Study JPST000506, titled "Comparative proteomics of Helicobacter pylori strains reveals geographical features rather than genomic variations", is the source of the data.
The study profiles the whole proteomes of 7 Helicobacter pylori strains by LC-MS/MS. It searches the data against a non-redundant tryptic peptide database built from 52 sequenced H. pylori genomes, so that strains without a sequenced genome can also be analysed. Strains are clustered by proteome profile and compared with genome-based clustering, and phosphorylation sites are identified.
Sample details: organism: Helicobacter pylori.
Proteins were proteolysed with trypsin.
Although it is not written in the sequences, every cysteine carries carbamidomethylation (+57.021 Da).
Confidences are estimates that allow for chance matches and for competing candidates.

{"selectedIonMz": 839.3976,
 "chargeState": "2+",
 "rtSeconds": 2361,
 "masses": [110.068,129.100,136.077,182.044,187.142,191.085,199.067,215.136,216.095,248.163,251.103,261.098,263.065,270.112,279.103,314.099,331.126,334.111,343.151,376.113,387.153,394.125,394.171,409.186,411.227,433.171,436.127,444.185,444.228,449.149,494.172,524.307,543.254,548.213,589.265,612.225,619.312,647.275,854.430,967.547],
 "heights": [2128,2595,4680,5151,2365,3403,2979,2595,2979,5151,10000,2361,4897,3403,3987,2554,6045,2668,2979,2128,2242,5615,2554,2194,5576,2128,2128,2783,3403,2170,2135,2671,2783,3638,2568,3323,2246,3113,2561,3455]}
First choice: DYDM[+15.9949]AVITNDIYTK (confidence 99%)
Molecular formula: C73H112N16O27S
Intensity explained: 47%
Backbone bonds with an ion: 8 of 13
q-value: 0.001
Source protein: Urease accessory protein UreG (ureG, Q09066)
Protein positions: 28-41
Organism: Helicobacter pylori
Assignments:
y(2)	248.16
y(3)	411.23
y(4)	524.31
y(7)	854.43
y(8)	967.55
b(2)	279.10
b(3)	394.13
b(5)	612.23
b(2)-18	261.10
b(3)-18	376.11
b(6)-64	647.28
a(2)	251.10
int. TND	331.13
int. DM[+15.9949]A	334.11
imm. Y	136.08